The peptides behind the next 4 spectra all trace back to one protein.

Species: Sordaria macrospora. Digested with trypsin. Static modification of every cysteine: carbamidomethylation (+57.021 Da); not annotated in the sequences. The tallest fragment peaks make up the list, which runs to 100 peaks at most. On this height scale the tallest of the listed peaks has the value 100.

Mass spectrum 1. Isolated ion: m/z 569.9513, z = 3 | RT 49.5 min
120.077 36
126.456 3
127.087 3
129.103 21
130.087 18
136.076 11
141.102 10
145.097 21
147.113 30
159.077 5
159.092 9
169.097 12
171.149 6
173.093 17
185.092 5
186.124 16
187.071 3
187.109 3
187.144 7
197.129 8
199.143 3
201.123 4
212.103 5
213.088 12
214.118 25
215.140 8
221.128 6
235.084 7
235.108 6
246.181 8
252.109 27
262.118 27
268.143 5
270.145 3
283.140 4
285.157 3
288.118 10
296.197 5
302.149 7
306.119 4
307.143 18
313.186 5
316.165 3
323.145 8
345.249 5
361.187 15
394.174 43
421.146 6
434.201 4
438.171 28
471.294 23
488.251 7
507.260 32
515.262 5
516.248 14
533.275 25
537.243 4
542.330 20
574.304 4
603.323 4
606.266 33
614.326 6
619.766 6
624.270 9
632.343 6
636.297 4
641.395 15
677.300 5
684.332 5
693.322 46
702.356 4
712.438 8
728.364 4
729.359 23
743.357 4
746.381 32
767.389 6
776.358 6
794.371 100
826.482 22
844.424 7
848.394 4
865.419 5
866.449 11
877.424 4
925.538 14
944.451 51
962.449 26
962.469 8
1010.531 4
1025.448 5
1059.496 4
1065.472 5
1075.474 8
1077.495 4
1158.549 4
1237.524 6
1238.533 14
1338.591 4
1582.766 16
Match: ATFNVVNPATGEISCK
Estimated confidence: 99%
Peak identities: [(147.113, "y1"), (307.143, "y2"), (394.174, "y3"), (507.260, "y4"), (636.297, "y5"), (693.322, "y6"), (794.371, "y7"), (865.419, "y8"), (962.469, "y9"), (173.093, "b2"), (434.201, "b4"), (533.275, "b5"), (632.343, "b6"), (746.381, "b7"), (129.103, "y1-H2O"), (130.087, "y1-NH3"), (776.358, "y7-H2O"), (848.394, "y8-NH3"), (944.451, "y9-H2O"), (1059.496, "y10-NH3"), (1158.549, "y11-NH3"), (302.149, "b3-H2O"), (515.262, "b5-H2O"), (516.248, "b5-NH3"), (614.326, "b6-H2O"), (728.364, "b7-H2O"), (729.359, "b7-NH3"), (145.097, "a2"), (141.102, "int. PA-CO"), (159.077, "int. TG"), (169.097, "int. PA"), (171.149, "int. VV-CO"), (186.124, "int. NV-CO"), (187.071, "int. GE"), (199.143, "int. VV"), (201.123, "int. IS"), (212.103, "int. NP"), (214.118, "int. NV"), (262.118, "int. FN"), (270.145, "int. PAT"), (283.140, "int. NPA"), (288.118, "int. TGE"), (313.186, "int. NVV"), (361.187, "int. FNV")]
Probable co-eluting peptide: NHADVSAPDQEFYRWDVVK (4+, m/z 569.77): y2 246.181, b2 252.109, b3 323.145, y3 345.249, b4 438.171, b5 537.243, b6 624.270

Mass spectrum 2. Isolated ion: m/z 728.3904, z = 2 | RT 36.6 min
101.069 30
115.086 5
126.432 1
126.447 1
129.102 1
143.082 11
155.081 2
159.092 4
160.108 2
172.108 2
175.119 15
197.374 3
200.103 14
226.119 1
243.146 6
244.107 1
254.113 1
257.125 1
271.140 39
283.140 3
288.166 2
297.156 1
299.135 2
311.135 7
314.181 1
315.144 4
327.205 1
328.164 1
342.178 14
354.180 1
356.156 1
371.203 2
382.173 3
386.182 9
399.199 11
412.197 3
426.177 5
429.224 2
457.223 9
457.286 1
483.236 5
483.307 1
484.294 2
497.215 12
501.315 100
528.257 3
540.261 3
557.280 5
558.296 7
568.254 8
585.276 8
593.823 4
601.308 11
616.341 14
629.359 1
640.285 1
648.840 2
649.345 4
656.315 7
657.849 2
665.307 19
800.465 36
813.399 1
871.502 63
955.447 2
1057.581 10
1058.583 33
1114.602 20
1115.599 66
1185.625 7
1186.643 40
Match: AAQAGWAALDPTKR
Estimated confidence: 99%
Peak identities: [(175.119, "y1"), (501.315, "y4"), (616.341, "y5"), (800.465, "y7"), (871.502, "y8"), (1057.581, "y9"), (1114.602, "y10"), (143.082, "b2"), (271.140, "b3"), (342.178, "b4"), (399.199, "b5"), (585.276, "b6"), (656.315, "b7"), (483.307, "y4-H2O"), (484.294, "y4-NH3"), (648.840, "y12-NH3++"), (254.113, "b3-NH3"), (382.173, "b5-NH3"), (568.254, "b6-NH3"), (115.086, "a2"), (243.146, "a3"), (314.181, "a4"), (371.203, "a5"), (557.280, "a6"), (172.108, "int. AQ-CO"), (200.103, "int. AQ"), (244.107, "int. GW"), (257.125, "int. QAG"), (315.144, "int. AGW"), (327.205, "int. PTK"), (328.164, "int. AQAG"), (386.182, "int. AGWA"), (159.092, "imm W")]

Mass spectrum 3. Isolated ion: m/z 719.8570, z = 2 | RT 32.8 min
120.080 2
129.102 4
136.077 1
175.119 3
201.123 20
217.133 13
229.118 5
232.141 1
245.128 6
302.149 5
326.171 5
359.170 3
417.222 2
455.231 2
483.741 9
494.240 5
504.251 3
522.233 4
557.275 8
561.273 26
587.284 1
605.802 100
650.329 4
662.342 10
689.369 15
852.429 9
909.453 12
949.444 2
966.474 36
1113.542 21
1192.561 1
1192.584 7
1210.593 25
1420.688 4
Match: DLPFGGYKGSGQGR
Estimated confidence: 99%
Peak identities: [(175.119, "y1"), (232.141, "y2"), (417.222, "y4"), (504.251, "y5"), (561.273, "y6"), (689.369, "y7"), (852.429, "y8"), (909.453, "y9"), (455.231, "y9++"), (966.474, "y10"), (483.741, "y10++"), (1113.542, "y11"), (557.275, "y11++"), (1210.593, "y12"), (605.802, "y12++"), (662.342, "y13++"), (229.118, "b2"), (326.171, "b3"), (587.284, "b6"), (949.444, "y10-NH3"), (1192.584, "y12-H2O"), (201.123, "a2"), (217.133, "int. PF-CO"), (245.128, "int. PF"), (302.149, "int. PFG"), (359.170, "int. PFGG"), (522.233, "int. PFGGY"), (650.329, "int. PFGGYK"), (120.080, "imm F"), (136.077, "imm Y")]

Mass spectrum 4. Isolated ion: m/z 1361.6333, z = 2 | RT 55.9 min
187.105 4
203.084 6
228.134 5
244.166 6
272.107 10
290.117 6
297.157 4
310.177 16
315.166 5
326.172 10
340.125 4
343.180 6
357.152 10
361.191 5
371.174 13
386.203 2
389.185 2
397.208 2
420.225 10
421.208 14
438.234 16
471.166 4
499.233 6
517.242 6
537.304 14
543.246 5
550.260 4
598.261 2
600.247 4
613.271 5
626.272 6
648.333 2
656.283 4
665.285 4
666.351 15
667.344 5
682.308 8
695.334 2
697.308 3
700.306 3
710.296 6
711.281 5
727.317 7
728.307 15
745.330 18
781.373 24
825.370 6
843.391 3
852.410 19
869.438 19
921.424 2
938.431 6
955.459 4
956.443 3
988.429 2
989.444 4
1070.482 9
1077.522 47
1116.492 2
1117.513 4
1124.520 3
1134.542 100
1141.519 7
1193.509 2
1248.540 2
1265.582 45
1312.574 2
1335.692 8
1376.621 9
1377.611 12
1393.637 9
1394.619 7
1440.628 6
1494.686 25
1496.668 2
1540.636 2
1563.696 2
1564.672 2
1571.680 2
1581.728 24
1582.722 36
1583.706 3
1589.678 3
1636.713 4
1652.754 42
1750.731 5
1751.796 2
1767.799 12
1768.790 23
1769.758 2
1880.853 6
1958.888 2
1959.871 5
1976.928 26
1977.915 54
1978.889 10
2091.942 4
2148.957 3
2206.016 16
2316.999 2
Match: MASVQGGNPLDASTQMGPQADEVQYK
Estimated confidence: 99%
Peak identities: [(310.177, "y2"), (438.234, "y3"), (537.304, "y4"), (666.351, "y5"), (781.373, "y6"), (852.410, "y7"), (1077.522, "y9"), (1134.542, "y10"), (1265.582, "y11"), (1393.637, "y12"), (1494.686, "y13"), (1581.728, "y14"), (1652.754, "y15"), (1767.799, "y16"), (1880.853, "y17"), (1977.915, "y18"), (2091.942, "y19"), (2148.957, "y20"), (2206.016, "y21"), (203.084, "b2"), (290.117, "b3"), (389.185, "b4"), (517.242, "b5"), (745.330, "b8"), (955.459, "b10"), (1070.482, "b11"), (1141.519, "b12"), (420.225, "y3-H2O"), (421.208, "y3-NH3"), (648.333, "y5-H2O"), (1117.513, "y10-NH3"), (1248.540, "y11-NH3"), (1376.621, "y12-NH3"), (1563.696, "y14-H2O"), (1564.672, "y14-NH3"), (1750.731, "y16-NH3"), (272.107, "b3-H2O"), (371.174, "b4-H2O"), (499.233, "b5-H2O"), (613.271, "b7-H2O"), (727.317, "b8-H2O"), (728.307, "b8-NH3"), (938.431, "b10-NH3"), (1124.520, "b12-NH3"), (1312.574, "b14-NH3"), (1440.628, "b15-NH3"), (1571.680, "b16-NH3"), (361.191, "a4"), (187.105, "int. SV"), (228.134, "int. VQ"), (297.157, "int. PQA"), (315.166, "int. SVQ"), (326.172, "int. PLD"), (357.152, "int. QGGN"), (386.203, "int. ASVQ"), (397.208, "int. PLDA"), (1582.722, "y14 M+1"), (1768.790, "y16 M+1")]

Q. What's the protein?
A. aldehyde dehydrogenase (NAD(+)) (SMACR_03900, A0A8S8ZNS5).

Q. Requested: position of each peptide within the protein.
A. ATFNVVNPATGEISCK (29-44), AAQAGWAALDPTKR (62-75), MASVQGGNPLDASTQMGPQADEVQYK (315-340), DLPFGGYKGSGQGR (453-466).

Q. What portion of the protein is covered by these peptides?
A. 70 of 491 residues (14%).